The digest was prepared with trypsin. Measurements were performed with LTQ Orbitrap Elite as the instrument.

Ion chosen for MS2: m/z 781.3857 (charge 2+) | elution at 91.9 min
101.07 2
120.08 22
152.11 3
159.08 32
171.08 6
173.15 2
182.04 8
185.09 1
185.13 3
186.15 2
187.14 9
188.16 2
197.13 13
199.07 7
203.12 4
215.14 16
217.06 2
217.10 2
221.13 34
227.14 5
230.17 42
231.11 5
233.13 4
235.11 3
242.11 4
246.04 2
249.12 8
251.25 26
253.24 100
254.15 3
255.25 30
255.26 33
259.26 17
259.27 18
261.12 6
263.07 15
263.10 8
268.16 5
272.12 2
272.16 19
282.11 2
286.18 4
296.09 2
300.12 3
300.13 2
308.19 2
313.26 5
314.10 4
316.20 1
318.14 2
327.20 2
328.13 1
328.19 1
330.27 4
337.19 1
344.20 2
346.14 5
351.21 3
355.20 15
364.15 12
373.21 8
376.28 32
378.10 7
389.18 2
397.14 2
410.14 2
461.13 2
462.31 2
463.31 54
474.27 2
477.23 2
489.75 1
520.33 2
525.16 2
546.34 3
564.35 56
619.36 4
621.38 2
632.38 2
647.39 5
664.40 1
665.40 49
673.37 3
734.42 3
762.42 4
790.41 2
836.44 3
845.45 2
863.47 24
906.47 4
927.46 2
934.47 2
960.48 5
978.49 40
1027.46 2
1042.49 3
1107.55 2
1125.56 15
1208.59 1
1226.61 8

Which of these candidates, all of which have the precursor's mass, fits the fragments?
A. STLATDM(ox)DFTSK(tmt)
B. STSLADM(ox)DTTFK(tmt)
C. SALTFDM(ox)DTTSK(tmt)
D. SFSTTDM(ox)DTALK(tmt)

C
b and y ions matched: 4 for A, 1 for B, 9 for C and 2 for D.

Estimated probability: 99%
Assigned peaks: 120.08 [Imm-F]; 159.08 [b2]; 230.17 [cleaved tag]; 254.15 [b3-H2O]; 268.16 [internal ALT-H2O]; 272.16 [b3]; 286.18 [internal ALT]; 346.14 [internal TFD-H2O]; 355.20 [b4-H2O]; 364.15 [internal TFD]; 373.21 [b4]; 376.28 [y1]; 378.10 [internal DM(ox)D]; 410.14 [internal FDM(ox)]; 463.31 [y2]; 477.23 [internal LTFD]; 525.16 [internal FDM(ox)D]; 546.34 [y3-H2O]; 564.35 [y3]; 647.39 [y4-H2O]; 665.40 [y4]; 762.42 [y5-H2O]; 863.47 [y6-CH4SO]; 927.46 [y6]; 978.49 [y7-CH4SO]; 1042.49 [y7]; 1125.56 [y8-CH4SO]; 1226.61 [y9-CH4SO]